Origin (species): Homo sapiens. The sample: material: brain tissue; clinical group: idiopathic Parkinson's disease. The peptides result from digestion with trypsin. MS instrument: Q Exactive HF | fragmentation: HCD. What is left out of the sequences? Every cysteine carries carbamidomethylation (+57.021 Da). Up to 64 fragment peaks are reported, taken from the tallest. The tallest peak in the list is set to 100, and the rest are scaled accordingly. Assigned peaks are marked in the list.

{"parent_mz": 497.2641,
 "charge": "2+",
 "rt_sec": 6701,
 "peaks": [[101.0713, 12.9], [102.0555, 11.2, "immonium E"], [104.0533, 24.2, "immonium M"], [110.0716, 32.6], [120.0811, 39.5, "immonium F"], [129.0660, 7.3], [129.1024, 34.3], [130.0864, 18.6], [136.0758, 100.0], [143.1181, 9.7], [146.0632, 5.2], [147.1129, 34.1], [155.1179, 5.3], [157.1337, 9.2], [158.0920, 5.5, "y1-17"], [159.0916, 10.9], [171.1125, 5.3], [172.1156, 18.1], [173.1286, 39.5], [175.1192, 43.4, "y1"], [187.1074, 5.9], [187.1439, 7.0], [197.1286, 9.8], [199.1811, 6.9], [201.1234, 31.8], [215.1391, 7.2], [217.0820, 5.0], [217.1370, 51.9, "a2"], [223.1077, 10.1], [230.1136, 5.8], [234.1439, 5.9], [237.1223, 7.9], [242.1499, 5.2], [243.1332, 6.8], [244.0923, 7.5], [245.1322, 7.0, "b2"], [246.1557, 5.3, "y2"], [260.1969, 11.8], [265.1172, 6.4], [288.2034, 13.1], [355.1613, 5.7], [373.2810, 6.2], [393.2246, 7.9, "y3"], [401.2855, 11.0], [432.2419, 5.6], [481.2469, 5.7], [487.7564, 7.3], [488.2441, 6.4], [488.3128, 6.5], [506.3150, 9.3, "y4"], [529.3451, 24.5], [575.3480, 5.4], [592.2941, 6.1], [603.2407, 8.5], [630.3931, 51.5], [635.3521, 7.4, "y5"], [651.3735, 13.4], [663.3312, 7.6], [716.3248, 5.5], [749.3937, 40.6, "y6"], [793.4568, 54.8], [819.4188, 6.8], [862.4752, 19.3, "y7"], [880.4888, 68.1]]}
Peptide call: MLNELFAR
How sure: very strong
PTMs: none; Mass error: +2.3 ppm; Matched intensity: 25%; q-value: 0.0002; Protein match: Adenylate cyclase type 8 (ADCY8, P40145); Observed mass: 992.514 Da; Order not shown by the fragments: none
Probably co-isolated: LSYTQLLR (2+, m/z 497.29): b2 201.1234, y2 288.2034, y3 401.2855, y4 529.3451, y5 630.3931, y6 793.4568, y7 880.4888